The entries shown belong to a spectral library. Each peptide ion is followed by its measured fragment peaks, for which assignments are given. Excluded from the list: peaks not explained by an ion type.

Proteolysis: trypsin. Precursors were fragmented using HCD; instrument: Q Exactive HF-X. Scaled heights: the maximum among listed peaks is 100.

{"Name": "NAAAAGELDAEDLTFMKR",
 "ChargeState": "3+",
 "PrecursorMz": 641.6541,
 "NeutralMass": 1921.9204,
 "data": [
  {"mz": 115.0881, "I": 13, "annotation": "int AA-CO"},
  {"mz": 120.0825, "I": 18, "annotation": "F immonium"},
  {"mz": 129.0675, "I": 7, "annotation": "int AG"},
  {"mz": 143.0834, "I": 20, "annotation": "int AA"},
  {"mz": 158.0943, "I": 84, "annotation": "a2"},
  {"mz": 159.0784, "I": 11, "annotation": "int GE-CO"},
  {"mz": 169.0624, "I": 9, "annotation": "b2-NH3"},
  {"mz": 175.1210, "I": 26, "annotation": "y1"},
  {"mz": 186.0896, "I": 100, "annotation": "b2"},
  {"mz": 187.0738, "I": 26, "annotation": "int GE"},
  {"mz": 187.1464, "I": 28, "annotation": "int LT-CO"},
  {"mz": 214.1214, "I": 10, "annotation": "int AAA"},
  {"mz": 215.1416, "I": 14, "annotation": "int LT"},
  {"mz": 240.1007, "I": 21, "annotation": "b3-NH3"},
  {"mz": 257.1274, "I": 63, "annotation": "b3"},
  {"mz": 258.1098, "I": 22, "annotation": "int AGE"},
  {"mz": 300.1588, "I": 12, "annotation": "int GEL"},
  {"mz": 303.2177, "I": 8, "annotation": "y2"},
  {"mz": 311.1382, "I": 9, "annotation": "b4-NH3"},
  {"mz": 328.1648, "I": 21, "annotation": "b4"},
  {"mz": 329.1479, "I": 12, "annotation": "int AAGE"},
  {"mz": 371.1987, "I": 8, "annotation": "int AGEL"},
  {"mz": 434.2596, "I": 11, "annotation": "y3"},
  {"mz": 555.7910, "I": 11, "annotation": "y9++"},
  {"mz": 581.3307, "I": 15, "annotation": "y4"},
  {"mz": 613.3044, "I": 13, "annotation": "y10++"},
  {"mz": 669.8474, "I": 22, "annotation": "y11++"},
  {"mz": 682.3788, "I": 24, "annotation": "y5"},
  {"mz": 734.3665, "I": 8, "annotation": "y12++"},
  {"mz": 762.8807, "I": 41, "annotation": "y13++"},
  {"mz": 795.4647, "I": 23, "annotation": "y6"},
  {"mz": 798.3989, "I": 38, "annotation": "y14++"},
  {"mz": 833.9189, "I": 37, "annotation": "y15++"},
  {"mz": 869.4370, "I": 30, "annotation": "y16++"},
  {"mz": 910.4857, "I": 27, "annotation": "y7"},
  {"mz": 1039.5369, "I": 28, "annotation": "y8"},
  {"mz": 1110.5748, "I": 30, "annotation": "y9"},
  {"mz": 1225.6002, "I": 40, "annotation": "y10"},
  {"mz": 1338.6868, "I": 19, "annotation": "y11"}
]}
Estimated probability: 0.99

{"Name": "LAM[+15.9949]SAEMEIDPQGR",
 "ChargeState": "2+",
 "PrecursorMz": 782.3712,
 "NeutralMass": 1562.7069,
 "data": [
  {"mz": 157.1357, "I": 8, "annotation": "a2"},
  {"mz": 175.1215, "I": 11, "annotation": "y1"},
  {"mz": 185.1312, "I": 15, "annotation": "b2"},
  {"mz": 232.1432, "I": 6, "annotation": "y2"},
  {"mz": 235.0770, "I": 9, "annotation": "int M[+15.9949]S"},
  {"mz": 306.1156, "I": 7, "annotation": "int AM[+15.9949]S"},
  {"mz": 332.1681, "I": 13, "annotation": "b3"},
  {"mz": 419.2033, "I": 4, "annotation": "b4"},
  {"mz": 435.1594, "I": 5, "annotation": "int M[+15.9949]SAE"},
  {"mz": 457.2575, "I": 100, "annotation": "y4"},
  {"mz": 472.2308, "I": 9, "annotation": "b5-H2O"},
  {"mz": 490.2409, "I": 7, "annotation": "b5"},
  {"mz": 528.7535, "I": 8, "annotation": "y9-H2O++"},
  {"mz": 572.2842, "I": 24, "annotation": "y5"},
  {"mz": 601.2735, "I": 5, "annotation": "b6-H2O"},
  {"mz": 619.2821, "I": 6, "annotation": "b6"},
  {"mz": 685.3723, "I": 21, "annotation": "y6"},
  {"mz": 814.4163, "I": 26, "annotation": "y7"},
  {"mz": 945.4559, "I": 33, "annotation": "y8"},
  {"mz": 1074.5023, "I": 37, "annotation": "y9"},
  {"mz": 1145.5392, "I": 16, "annotation": "y10"},
  {"mz": 1232.5732, "I": 26, "annotation": "y11"}
]}
Estimated probability: 0.99

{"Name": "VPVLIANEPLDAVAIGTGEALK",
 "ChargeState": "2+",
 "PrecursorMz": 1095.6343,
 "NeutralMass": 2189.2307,
 "data": [
  {"mz": 129.1041, "I": 8, "annotation": "y1-H2O"},
  {"mz": 147.1148, "I": 7, "annotation": "y1"},
  {"mz": 169.1356, "I": 20, "annotation": "a2"},
  {"mz": 197.1309, "I": 47, "annotation": "b2"},
  {"mz": 213.1624, "I": 4, "annotation": "int VL"},
  {"mz": 227.1776, "I": 5, "annotation": "int LI"},
  {"mz": 260.1997, "I": 5, "annotation": "y2"},
  {"mz": 296.2006, "I": 41, "annotation": "b3"},
  {"mz": 310.2165, "I": 71, "annotation": "int PVL"},
  {"mz": 326.1743, "I": 5, "annotation": "int PLD"},
  {"mz": 326.2477, "I": 4, "annotation": "int VLI"},
  {"mz": 331.2386, "I": 10, "annotation": "y3"},
  {"mz": 409.2864, "I": 83, "annotation": "b4"},
  {"mz": 423.3020, "I": 42, "annotation": "int PVLI"},
  {"mz": 494.3415, "I": 26, "annotation": "int PVLIA"},
  {"mz": 517.3040, "I": 13, "annotation": "y5"},
  {"mz": 522.3720, "I": 47, "annotation": "b5"},
  {"mz": 565.4130, "I": 5, "annotation": "a6"},
  {"mz": 567.3195, "I": 6, "annotation": "int PLDAVA"},
  {"mz": 593.4102, "I": 28, "annotation": "b6"},
  {"mz": 618.3544, "I": 7, "annotation": "y6"},
  {"mz": 675.3758, "I": 63, "annotation": "y7"},
  {"mz": 707.4571, "I": 15, "annotation": "b7"},
  {"mz": 788.4611, "I": 21, "annotation": "y8"},
  {"mz": 819.4717, "I": 10, "annotation": "b8-NH3"},
  {"mz": 836.4973, "I": 38, "annotation": "b8"},
  {"mz": 859.5000, "I": 39, "annotation": "y9"},
  {"mz": 958.5699, "I": 10, "annotation": "y10"},
  {"mz": 1029.6097, "I": 21, "annotation": "y11"},
  {"mz": 1046.0981, "I": 5, "annotation": "y21++"},
  {"mz": 1087.1235, "I": 6, "annotation": "p-NH3++"},
  {"mz": 1144.6377, "I": 10, "annotation": "y12"},
  {"mz": 1354.7738, "I": 100, "annotation": "y14"},
  {"mz": 1483.8195, "I": 17, "annotation": "y15"},
  {"mz": 1597.8638, "I": 29, "annotation": "y16"},
  {"mz": 1651.8701, "I": 5, "annotation": "y17-NH3"},
  {"mz": 1668.8995, "I": 38, "annotation": "y17"},
  {"mz": 1781.9900, "I": 12, "annotation": "y18"}
]}
Estimated probability: 0.99